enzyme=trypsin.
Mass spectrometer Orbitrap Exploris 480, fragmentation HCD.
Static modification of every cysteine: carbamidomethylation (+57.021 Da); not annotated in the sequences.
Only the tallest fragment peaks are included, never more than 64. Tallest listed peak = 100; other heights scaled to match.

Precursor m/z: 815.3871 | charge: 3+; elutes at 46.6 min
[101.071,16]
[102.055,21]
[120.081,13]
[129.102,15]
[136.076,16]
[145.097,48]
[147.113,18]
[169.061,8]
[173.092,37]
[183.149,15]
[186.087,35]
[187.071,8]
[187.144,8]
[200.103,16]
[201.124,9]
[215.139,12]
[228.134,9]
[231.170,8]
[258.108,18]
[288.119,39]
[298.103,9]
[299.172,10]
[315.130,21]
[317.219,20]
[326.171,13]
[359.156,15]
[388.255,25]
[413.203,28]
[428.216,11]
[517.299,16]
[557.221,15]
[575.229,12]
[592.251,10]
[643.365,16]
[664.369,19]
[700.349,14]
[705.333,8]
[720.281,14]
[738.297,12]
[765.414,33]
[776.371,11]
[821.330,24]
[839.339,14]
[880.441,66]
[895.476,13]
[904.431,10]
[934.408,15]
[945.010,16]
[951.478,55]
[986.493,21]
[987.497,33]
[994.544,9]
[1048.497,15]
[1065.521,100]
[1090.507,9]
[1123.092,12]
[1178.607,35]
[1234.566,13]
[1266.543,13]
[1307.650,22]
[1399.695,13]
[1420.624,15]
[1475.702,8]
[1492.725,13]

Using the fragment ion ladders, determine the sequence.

The precursor at m/z 815.3871, charge 3+, has a neutral mass of 2443.139 Da.

y ladder (C-terminus first), start = water + proton (19.018):
y1 147.113: +128.095 = K
y3 317.219: +170.106 = a gap that could be A + V, or G + L/I
y4 388.255: +71.036 = A
y5 517.299: +129.044 = E
y6 664.369: +147.070 = F
y7 765.414: +101.045 = T
y8 880.441: +115.027 = D
y9 951.478: +71.037 = A
y10 1065.521: +114.043 = N
y11 1178.607: +113.086 = L/I
y12 1307.650: +129.043 = E
y14 1492.725: +185.075 = a gap that could be A + N, or G + Q
Beyond the last y ion, up to the whole peptide (MH+): 951.42 = an unread stretch

For the b series, read from the N-terminus and start from a proton (1.007):
b2 173.092: +172.085 = a gap that could be A + T
b3 288.119: +115.027 = D
b4 359.156: +71.037 = A
b6 575.229: +216.073 = a gap that could be D + T, or E + S
b7 738.297: +163.068 = Y
b8 839.339: +101.042 = T
b ion 1266.543: +427.204 = an unread stretch

Between the cleavages of b 839.339 and y 1492.725, by the precursor mass: 113.09 = L/I

So far the sequence reads [gap 172.085]DA[gap 216.073]YTL[gap 185.075]ELNADTFEA[gap 170.106]K, with masses in place of the unread parts. L stands for leucine or isoleucine, which have the same mass.

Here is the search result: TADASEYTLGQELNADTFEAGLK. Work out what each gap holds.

TA weighs 172.085, for the gap of 172.085.
SE weighs 216.075, for the gap of 216.073.
GQ weighs 185.080, for the gap of 185.075.
GL weighs 170.106, for the gap of 170.106.
Total: 2443.139 Da calculated, 2443.139 Da from the precursor.

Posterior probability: 99%
What each peak is:
- 101.071: imm Q
- 102.055: imm E
- 120.081: imm F
- 129.102: y1-H2O
- 136.076: imm Y
- 145.097: a2
- 147.113: y1
- 173.092: b2
- 186.087: internal-GQ
- 187.071: internal-AD
- 187.144: internal-TL-CO
- 215.139: internal-TL
- 228.134: internal-LN
- 258.108: internal-QE
- 288.119: b3
- 299.172: internal-LGQ
- 315.130: internal-GQE
- 317.219: y3
- 359.156: b4
- 388.255: y4
- 428.216: internal-LGQE
- 517.299: y5
- 557.221: b6-H2O
- 575.229: b6
- 664.369: y6
- 720.281: b7-H2O
- 738.297: b7
- 765.414: y7
- 821.330: b8-H2O
- 839.339: b8
- 880.441: y8
- 934.408: b9-H2O
- 951.478: y9
- 1048.497: y10-NH3
- 1065.521: y10
- 1178.607: y11
- 1266.543: b12
- 1307.650: y12
- 1475.702: y14-NH3
- 1492.725: y14